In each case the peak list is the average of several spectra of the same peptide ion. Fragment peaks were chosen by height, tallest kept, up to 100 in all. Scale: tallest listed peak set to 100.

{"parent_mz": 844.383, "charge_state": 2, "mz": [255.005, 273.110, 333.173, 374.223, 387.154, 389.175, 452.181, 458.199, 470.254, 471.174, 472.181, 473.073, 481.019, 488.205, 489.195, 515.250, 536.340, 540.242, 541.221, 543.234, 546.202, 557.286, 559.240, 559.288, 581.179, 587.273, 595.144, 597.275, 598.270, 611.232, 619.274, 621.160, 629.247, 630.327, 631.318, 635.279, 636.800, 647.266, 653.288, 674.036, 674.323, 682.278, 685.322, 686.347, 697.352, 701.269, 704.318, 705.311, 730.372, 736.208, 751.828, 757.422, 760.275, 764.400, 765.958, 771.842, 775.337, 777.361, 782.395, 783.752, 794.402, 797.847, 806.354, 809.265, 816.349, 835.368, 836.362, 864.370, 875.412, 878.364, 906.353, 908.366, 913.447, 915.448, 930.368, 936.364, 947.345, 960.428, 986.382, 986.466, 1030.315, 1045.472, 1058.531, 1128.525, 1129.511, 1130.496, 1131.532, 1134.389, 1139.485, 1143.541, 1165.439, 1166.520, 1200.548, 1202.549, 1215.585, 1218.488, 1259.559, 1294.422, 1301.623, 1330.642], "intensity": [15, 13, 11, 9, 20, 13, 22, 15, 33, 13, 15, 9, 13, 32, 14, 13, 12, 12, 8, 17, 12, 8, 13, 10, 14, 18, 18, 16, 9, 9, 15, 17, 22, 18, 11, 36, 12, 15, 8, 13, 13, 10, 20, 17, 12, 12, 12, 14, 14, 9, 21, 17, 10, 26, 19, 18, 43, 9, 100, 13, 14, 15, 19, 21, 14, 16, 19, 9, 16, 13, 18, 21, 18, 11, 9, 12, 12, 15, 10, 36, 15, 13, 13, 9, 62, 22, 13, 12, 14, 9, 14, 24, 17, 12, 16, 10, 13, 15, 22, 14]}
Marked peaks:
ion	m/z
y4	470.254
y5	557.286
y7	782.395
y8	913.447
y10	1129.511
y11	1200.548
y14++	751.828
b4	273.110
b5	387.154
b6	488.205
b7	559.240
b10	906.353
b13	1218.488
y7-H2O	764.400
y15-NH3++	771.842
b6-NH3	471.174
b7-H2O	541.221
b8-NH3	629.247
b11-NH3	986.382
a10	878.364
precursor-H2O++	835.368
y10 isotope	1130.496
Putative peptide: GAGSNTASEMPQSPPEK
Chance of being right: 0.99
PTMs: none
Explained intensity: 31%

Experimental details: Taxonomy: Zea mays. The fragmentation method was CID.